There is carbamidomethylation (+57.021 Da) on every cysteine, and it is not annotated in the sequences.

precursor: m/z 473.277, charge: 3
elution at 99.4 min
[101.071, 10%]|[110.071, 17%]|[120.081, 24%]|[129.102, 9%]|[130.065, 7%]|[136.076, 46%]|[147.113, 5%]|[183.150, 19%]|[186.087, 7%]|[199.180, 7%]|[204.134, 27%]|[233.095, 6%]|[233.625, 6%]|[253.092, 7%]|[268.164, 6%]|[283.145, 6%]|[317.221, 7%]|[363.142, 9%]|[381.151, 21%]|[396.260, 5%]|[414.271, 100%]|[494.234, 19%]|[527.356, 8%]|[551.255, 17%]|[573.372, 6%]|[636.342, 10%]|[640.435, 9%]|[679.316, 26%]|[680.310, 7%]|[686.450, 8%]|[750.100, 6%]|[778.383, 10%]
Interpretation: HDQIGQVLIPLGK (prob. 99%)
Modified residues: none
Chemical formula: C64H108N18O18
Matched intensity: 67%
Backbone bonds with an ion: 11 of 12
From protein: Synaptotagmin-1 (snt-1, P34693)
Organism: Caenorhabditis elegans
Measured neutral mass: 1416.809 Da
Assigned peaks: {"101.071": "immonium Q", "110.071": "immonium H", "129.102": "y1-18", "147.113": "y1", "186.087": "int. GQ", "204.134": "y2", "253.092": "b2", "268.164": "int. PLG", "317.221": "y3", "363.142": "b3-18", "381.151": "b3", "396.260": "y4-18", "414.271": "y4", "494.234": "b4", "527.356": "y5", "551.255": "b5", "640.435": "y6", "679.316": "b6", "778.383": "b7"}

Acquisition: Material from Caenorhabditis elegans was analysed. Young adult worms sonicated in PTS buffer; biotinylated proteins enriched on streptavidin agarose; reduced, alkylated, trypsin digested, detergent removed, C18 desalted. The sample: material: whole animals, neuronal proteins labelled by TurboID; genotype: pan-neuronal pkc-1(A160E) gain of function; pan-neuronal TurboID; time: young adult; extract: streptavidin-enriched proteins, total peptides. The proteins underwent trypsin digestion. Instrument and fragmentation method: Q Exactive HF, HCD.